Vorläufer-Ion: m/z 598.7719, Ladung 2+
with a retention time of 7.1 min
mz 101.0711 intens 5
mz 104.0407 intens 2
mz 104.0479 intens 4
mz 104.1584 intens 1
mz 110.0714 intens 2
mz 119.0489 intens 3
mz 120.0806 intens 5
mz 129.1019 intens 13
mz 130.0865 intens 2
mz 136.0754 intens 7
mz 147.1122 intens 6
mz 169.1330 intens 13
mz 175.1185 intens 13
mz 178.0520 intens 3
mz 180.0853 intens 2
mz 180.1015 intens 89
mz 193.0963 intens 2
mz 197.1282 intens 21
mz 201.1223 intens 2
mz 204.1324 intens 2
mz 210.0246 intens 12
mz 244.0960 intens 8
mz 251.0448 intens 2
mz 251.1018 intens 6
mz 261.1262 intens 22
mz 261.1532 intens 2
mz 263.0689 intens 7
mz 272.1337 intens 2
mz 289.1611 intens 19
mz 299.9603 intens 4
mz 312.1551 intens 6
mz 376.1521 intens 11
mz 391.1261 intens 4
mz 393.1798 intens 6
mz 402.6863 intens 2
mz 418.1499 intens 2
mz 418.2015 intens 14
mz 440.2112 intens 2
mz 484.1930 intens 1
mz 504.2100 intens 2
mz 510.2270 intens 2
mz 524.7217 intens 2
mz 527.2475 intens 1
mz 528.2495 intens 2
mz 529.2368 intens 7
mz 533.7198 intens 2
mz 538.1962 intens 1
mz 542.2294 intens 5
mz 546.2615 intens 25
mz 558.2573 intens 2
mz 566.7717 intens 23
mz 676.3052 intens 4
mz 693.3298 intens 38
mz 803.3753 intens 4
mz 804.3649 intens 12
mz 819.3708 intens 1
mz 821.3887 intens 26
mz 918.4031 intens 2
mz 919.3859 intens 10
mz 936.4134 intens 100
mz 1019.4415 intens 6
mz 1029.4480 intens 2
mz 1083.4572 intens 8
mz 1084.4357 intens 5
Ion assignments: 175.1185: y1 | 289.1611: y2 | 418.2015: y3 | 546.2615: y4 | 693.3298: y5 | 821.3887: y6 | 936.4134: y7 | 1083.4572: y8 | 542.2294: y8²⁺ | 261.1262: b2 | 376.1521: b3 | 504.2100: b4 | 272.1337: y2-NH3 | 528.2495: y4-H2O | 529.2368: y4-NH3 | 676.3052: y5-NH3 | 803.3753: y6-H2O | 804.3649: y6-NH3 | 402.6863: y6-NH3²⁺ | 918.4031: y7-H2O | 919.3859: y7-NH3 | 510.2270: y8-CH4SO²⁺ | 533.7198: y8-NH3²⁺ | 197.1282: b2-CH4SO | 312.1551: b3-CH4SO | 440.2112: b4-CH4SO | 566.7717: p-CH4SO²⁺ | 263.0689: internal-M[Oxidation]D | 391.1261: internal-M[Oxidation]DQ | 538.1962: internal-M[Oxidation]DQF | 101.0711: imm Q | 120.0806: imm F
Suggested sequence: LM[Oxidation]DQFQENR (0.99)
Calculated mass: 1195.5292 Da | Precursor error: +0.1 ppm | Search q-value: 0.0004 | Species: Dictyostelium discoideum | Neutral mass: 1195.529 Da | Stretches of unproven order: none

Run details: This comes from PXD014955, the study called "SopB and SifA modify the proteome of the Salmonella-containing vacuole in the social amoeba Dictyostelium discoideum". The study's record names Dictyostelium discoideum and Salmonella enterica subsp. enterica serovar Typhimurium str. 14028S. Digestion enzyme: trypsin. How were the spectra acquired? On Q Exactive, using HCD.